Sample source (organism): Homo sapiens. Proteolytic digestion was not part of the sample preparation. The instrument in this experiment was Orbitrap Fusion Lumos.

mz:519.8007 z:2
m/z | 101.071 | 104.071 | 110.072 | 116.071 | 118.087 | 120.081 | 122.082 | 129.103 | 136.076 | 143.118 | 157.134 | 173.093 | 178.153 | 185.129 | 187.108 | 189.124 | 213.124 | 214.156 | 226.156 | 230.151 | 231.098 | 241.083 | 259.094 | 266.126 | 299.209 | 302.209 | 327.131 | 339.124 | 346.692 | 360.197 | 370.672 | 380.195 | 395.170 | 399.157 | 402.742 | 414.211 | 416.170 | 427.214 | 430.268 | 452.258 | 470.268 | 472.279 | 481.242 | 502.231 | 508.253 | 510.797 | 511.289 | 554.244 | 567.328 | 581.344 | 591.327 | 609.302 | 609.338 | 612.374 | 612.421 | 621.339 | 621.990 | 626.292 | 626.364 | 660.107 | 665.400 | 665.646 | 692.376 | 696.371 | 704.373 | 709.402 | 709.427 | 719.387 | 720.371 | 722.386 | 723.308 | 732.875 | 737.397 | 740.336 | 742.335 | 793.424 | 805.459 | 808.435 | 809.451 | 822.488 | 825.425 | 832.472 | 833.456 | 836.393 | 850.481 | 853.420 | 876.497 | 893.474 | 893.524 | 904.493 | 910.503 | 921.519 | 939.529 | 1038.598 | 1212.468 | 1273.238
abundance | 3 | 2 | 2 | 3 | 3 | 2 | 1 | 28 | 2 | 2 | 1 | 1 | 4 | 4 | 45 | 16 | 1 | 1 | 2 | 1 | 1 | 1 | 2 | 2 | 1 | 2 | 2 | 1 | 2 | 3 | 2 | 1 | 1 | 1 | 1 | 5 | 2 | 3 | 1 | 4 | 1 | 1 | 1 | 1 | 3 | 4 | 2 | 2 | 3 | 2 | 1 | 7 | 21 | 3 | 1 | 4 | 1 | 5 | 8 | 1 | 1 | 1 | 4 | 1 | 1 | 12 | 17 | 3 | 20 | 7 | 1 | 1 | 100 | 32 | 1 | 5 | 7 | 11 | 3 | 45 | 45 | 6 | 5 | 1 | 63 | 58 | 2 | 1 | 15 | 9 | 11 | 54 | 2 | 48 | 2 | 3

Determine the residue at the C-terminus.
That is valine (V).

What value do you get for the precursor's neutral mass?
With 1.00728 as the proton mass, (m/z − 1.00728) × 2 = 1037.587 Da.

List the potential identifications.
KTIEHQIAV
Reliability: confident, 99%

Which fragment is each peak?
imm Q (101.07), imm H (110.07), y1 (118.09), IA-28 internal (157.13), IA internal (185.13), y2 (189.12), b2-17 (213.12), b2 (230.15), HQ internal (266.13), y3 (302.21), b6-18^2 (360.20), IEH internal (380.20), EHQ internal (395.17), y4 (430.27), b8-18^2 (452.26), b4 (472.28), TIEH internal (481.24), IEHQ internal (508.25), prec-18^2 (510.80), prec-17^2 (511.29), y5 (567.33), a5 (581.34), b5-18 (591.33), b5 (609.34), y6 (696.37), a6 (709.40), b6-18 (719.39), b6-17 (720.37), b6 (737.40), y7 (809.45), a7 (822.49), b7-18 (832.47), b7-17 (833.46), b7 (850.48), y8-17 (893.47), a8 (893.52), b8-17 (904.49), y8 (910.50), b8 (921.52), prec (1038.60)

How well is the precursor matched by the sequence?
The calculated m/z equals 519.8007; accordingly, the error equals -0.1 ppm.